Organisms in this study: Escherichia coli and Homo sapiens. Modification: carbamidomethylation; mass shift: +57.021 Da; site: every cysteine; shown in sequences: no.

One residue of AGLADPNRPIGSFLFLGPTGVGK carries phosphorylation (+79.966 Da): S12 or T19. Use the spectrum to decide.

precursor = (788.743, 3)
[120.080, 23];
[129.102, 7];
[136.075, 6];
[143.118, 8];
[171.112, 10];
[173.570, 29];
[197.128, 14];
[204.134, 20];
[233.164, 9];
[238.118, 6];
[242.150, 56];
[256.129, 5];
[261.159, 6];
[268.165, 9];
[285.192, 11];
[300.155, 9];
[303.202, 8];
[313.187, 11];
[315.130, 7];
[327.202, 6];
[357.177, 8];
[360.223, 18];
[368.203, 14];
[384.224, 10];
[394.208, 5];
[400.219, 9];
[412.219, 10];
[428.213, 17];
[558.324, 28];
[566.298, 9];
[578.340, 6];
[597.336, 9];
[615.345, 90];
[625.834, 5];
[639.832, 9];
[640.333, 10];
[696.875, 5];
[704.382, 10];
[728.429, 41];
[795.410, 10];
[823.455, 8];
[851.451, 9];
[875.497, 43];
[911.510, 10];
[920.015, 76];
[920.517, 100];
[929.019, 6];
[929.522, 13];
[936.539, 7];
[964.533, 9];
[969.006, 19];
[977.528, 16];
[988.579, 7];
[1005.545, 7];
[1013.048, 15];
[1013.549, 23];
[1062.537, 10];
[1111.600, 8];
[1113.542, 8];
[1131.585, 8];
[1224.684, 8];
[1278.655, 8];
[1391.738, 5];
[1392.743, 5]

The ion evidence from y7 at 615.345, y8 at 728.429 and y9 at 875.497 matches a modified S12 and not a modification on T19. It sits on S12: AGLADPNRPIGS(ph)FLFLGPTGVGK.

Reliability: high
Marked peaks:
  204.134 y2
  303.202 y3
  360.223 y4
  558.324 y6
  615.345 y7
  728.429 y8
  875.497 y9
  988.579 y10
  969.006 y18(2+)
  242.150 b3
  313.187 b4
  428.213 b5
  795.410 b8
  1005.545 b10
  129.102 y1-H2O
  285.192 y3-H2O
  597.336 y7-H2O
  920.015 y18-H3PO4(2+)
  977.528 y19-H3PO4(2+)
  1013.048 y20-H3PO4(2+)
  1131.585 b12-H3PO4
  566.298 b12-H3PO4(2+)
  1278.655 b13-H3PO4
  639.832 b13-H3PO4(2+)
  1391.738 b14-H3PO4
  400.219 a5
  143.118 int. GL-CO
  171.112 int. GL
  233.164 int. FL-CO
  238.118 int. GPT-H2O
  256.129 int. GPT
  261.159 int. FL
  268.165 int. PIG
  300.155 int. LAD
  357.177 int. GLAD
  368.203 int. PNR
  412.219 int. PTGVG
  578.340 int. PNRPI
  120.080 Imm-F
  640.333 b13-H3PO4(2+) 13C
  920.517 y18-H3PO4(2+) 13C
  1013.549 y20-H3PO4(2+) 13C
  1392.743 b14-H3PO4 13C